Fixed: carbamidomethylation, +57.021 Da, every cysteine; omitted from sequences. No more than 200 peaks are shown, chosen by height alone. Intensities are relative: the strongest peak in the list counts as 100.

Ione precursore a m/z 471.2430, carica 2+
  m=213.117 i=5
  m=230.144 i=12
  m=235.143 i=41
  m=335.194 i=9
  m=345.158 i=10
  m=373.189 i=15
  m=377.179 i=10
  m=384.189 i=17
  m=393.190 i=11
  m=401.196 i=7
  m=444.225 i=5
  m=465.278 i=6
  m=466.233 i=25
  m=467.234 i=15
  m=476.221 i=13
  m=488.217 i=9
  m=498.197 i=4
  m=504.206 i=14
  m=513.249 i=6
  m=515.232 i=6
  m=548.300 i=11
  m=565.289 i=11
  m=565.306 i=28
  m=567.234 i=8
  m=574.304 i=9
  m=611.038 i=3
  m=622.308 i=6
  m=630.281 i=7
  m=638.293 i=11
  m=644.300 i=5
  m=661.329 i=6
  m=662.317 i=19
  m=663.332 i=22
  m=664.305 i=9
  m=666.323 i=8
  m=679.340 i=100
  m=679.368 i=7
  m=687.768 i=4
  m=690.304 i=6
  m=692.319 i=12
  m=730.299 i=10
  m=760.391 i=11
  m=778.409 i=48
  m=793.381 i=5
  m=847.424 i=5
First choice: YVNVMSTK [99%]
Mods: none; Calculated mass: 940.4688 Da; Precursor mass error: +2.8 ppm; Bonds covered: 5 of 7; Precursor neutral mass: 940.471 Da; Order taken from the database: S6-K8
Marked peaks: 235.14 a2, 335.19 y3, 345.16 internal NVM, 377.18 b3, 444.23 internal VNVM, 466.23 y4, 467.23 y4 13C, 565.31 y5, 661.33 y6-H2O, 662.32 y6-NH3, 679.34 y6, 760.39 y7-H2O, 778.41 y7

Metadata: The sample analysed here came from Flavobacterium johnsoniae. Sample details: medium: CYE medium. Digestion: trypsin. Analysis was carried out on timsTOF Pro.